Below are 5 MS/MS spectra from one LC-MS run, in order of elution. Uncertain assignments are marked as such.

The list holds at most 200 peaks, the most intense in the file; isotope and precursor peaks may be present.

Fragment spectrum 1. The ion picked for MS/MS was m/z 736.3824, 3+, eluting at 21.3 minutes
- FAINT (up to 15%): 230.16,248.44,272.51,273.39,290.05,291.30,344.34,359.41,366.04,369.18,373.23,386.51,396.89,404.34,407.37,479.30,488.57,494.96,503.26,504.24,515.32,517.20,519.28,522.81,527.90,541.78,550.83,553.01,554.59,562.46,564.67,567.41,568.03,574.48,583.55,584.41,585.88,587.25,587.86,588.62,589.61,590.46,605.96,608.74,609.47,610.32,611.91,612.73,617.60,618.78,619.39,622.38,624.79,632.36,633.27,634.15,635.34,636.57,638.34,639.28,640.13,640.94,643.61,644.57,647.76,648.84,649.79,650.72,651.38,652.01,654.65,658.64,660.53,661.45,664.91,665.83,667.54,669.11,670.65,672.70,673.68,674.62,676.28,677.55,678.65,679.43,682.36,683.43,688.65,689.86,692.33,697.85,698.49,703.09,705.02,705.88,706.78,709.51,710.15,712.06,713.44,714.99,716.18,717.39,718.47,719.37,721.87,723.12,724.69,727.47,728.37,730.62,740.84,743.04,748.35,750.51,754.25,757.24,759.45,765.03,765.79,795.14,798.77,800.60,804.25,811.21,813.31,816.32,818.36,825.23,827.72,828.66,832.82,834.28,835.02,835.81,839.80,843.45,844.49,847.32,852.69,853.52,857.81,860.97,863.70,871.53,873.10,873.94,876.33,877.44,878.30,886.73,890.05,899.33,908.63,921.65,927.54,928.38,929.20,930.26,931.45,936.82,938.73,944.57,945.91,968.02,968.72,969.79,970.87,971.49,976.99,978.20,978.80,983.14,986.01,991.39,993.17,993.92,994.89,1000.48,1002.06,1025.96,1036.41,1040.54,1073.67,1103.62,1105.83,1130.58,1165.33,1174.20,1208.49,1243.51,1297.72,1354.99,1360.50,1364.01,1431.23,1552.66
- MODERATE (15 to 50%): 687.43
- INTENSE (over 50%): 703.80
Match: [TMT6plex]-RS[Phospho]HSK[TMT6plex]ETPGADTQVR
Estimated probability: 35%
Other possibilities: [TMT6plex]-RSHS[Phospho]K[TMT6plex]ETPGADTQVR 20%; [TMT6plex]-RSHSK[TMT6plex]ET[Phospho]PGADTQVR 20%; something unlisted 25%
Too few site-determining ions to place the modification firmly.
Ion assignments for the first candidate:
y4 503.26
y8 843.45
y11++ 716.18
y9-NH3 927.54
b6-H3PO4++ 583.55
b7-H3PO4++ 634.15
b8-H3PO4++ 682.36
b11-H3PO4++ 804.25
precursor-H3PO4+++ 703.80
y4 iso1 504.24
y8 iso1 844.49
y9-NH3 iso1 928.38

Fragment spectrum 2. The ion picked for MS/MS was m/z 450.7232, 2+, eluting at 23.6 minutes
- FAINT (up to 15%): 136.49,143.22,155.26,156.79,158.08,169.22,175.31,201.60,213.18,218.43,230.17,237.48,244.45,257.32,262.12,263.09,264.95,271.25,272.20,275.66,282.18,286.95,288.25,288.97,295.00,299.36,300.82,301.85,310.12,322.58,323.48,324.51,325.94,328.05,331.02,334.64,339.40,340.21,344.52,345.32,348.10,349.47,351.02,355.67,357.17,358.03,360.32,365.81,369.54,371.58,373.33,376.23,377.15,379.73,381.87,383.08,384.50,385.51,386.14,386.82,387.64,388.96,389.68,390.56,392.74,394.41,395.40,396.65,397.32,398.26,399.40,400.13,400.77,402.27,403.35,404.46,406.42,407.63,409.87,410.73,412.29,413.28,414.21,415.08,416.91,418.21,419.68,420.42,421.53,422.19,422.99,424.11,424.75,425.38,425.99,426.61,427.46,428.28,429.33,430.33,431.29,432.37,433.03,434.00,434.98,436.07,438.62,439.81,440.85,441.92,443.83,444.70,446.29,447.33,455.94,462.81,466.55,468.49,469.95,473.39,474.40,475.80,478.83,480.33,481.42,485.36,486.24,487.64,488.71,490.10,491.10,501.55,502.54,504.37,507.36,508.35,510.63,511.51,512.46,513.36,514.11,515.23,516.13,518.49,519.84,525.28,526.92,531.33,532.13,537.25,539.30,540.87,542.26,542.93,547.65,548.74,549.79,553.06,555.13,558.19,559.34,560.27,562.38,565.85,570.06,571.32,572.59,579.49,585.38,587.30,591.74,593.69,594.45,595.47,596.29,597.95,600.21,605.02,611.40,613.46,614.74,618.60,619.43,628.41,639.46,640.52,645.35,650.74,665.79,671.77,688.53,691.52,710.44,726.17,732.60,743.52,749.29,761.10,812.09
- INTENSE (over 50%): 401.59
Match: unknown

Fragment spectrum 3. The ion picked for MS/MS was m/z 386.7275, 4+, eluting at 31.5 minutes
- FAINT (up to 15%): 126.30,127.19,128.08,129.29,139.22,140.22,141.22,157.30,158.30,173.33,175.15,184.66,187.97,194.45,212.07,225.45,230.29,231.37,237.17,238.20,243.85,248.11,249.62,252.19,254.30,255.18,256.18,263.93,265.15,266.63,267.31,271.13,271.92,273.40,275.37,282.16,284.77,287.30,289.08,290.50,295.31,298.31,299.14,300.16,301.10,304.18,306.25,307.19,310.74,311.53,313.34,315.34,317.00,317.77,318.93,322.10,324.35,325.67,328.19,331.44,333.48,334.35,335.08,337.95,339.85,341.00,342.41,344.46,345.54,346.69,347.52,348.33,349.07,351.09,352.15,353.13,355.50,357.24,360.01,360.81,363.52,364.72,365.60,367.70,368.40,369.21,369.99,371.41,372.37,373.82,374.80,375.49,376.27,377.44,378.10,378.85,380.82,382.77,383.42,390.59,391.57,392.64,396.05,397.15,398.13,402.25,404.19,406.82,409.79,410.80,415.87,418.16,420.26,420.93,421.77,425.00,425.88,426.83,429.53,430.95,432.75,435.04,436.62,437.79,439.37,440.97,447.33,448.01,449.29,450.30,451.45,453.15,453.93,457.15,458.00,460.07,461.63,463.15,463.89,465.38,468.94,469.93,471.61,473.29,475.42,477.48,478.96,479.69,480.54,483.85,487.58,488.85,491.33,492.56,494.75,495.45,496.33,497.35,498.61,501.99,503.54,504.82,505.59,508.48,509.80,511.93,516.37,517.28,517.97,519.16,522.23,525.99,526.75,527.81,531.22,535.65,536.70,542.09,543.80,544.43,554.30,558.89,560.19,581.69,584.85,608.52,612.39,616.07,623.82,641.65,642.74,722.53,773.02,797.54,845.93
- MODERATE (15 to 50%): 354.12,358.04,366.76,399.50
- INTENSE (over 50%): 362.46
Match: [TMT6plex]-S[Phospho]PPRPAK[TMT6plex]PR
Estimated probability: 50%
Other possibilities: something unlisted 50%
Ion assignments:
y5++ 399.50
y7++ 525.99
y8+++ 383.42
b1 397.15
a1 369.21
precursor-H3PO4++++ 362.46
b1 iso1 398.13

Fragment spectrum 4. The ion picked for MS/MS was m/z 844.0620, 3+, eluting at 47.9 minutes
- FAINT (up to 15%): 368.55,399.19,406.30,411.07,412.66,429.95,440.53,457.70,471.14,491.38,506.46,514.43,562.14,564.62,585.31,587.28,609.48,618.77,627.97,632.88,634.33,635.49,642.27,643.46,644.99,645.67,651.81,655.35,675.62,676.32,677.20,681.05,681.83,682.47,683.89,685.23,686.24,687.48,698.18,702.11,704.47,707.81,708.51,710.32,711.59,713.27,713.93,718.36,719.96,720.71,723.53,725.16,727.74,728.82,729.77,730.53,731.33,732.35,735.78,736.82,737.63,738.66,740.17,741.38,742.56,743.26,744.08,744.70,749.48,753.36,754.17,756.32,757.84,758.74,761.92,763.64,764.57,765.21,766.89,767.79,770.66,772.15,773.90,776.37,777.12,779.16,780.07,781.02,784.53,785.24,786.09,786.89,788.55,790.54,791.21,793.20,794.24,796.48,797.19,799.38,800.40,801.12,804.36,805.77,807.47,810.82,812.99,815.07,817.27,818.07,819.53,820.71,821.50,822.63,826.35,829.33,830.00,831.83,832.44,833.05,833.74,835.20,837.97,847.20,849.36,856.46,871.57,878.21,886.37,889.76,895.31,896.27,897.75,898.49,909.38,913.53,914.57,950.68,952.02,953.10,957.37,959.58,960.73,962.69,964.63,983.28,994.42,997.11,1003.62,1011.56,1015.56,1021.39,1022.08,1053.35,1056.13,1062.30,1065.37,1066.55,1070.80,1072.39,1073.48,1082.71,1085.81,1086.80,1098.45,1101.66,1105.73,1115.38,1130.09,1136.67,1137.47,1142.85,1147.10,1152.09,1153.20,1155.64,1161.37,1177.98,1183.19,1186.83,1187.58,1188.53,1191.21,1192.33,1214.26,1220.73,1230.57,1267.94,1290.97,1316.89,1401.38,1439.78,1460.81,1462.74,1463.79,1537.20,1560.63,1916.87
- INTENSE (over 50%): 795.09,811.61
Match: [TMT6plex]-HSATDK[TMT6plex]RDS[Phospho]EEESESTAL
Estimated probability: 35%
Other possibilities: something unlisted 65%
Ion assignments:
b5 741.38
b12++ 962.69
b17+++ 800.40
y12-H2O++ 707.81
b9-H3PO4++ 719.96
b10-H3PO4++ 784.53
b17-H3PO4+++ 767.79
precursor-H3PO4+++ 811.61
b5 iso1 742.56

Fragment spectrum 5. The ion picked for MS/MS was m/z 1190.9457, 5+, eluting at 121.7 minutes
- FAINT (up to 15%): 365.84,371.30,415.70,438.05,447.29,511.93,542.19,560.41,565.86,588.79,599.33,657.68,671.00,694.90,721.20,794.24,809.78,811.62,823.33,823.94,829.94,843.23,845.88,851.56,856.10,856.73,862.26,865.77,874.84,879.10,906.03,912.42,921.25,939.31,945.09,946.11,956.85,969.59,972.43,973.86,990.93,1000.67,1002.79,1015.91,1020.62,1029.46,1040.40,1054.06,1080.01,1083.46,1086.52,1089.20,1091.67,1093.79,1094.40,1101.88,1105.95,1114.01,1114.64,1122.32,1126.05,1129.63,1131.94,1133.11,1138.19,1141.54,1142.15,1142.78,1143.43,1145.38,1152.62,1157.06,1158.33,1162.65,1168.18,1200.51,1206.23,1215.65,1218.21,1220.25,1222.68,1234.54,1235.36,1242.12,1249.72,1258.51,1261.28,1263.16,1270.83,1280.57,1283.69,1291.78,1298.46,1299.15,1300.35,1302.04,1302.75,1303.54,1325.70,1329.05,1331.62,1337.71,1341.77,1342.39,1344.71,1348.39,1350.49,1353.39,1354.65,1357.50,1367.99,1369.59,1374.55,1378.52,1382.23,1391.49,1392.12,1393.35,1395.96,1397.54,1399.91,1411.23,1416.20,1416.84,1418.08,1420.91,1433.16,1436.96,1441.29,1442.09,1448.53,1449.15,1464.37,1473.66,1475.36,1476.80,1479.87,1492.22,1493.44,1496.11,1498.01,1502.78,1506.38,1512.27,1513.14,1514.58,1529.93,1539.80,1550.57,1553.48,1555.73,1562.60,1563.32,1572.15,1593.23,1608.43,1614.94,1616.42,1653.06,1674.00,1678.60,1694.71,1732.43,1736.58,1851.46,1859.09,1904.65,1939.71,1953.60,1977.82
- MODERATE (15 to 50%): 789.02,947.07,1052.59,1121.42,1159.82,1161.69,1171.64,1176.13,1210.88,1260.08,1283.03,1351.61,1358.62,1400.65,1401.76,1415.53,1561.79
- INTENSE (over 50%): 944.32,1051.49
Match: unknown

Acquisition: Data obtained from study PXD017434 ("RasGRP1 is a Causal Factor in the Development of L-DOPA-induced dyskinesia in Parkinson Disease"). The biological source of the sample is Mus musculus. The sample: material: striatum; treatment: L-DOPA; extract: phosphopeptide enrichment (Fe-NTA). The protein sample was treated with trypsin for digestion. Instrument: Orbitrap Fusion (fragmentation by CID). Fragments were measured at unit resolution, so match them within 0.5 m/z.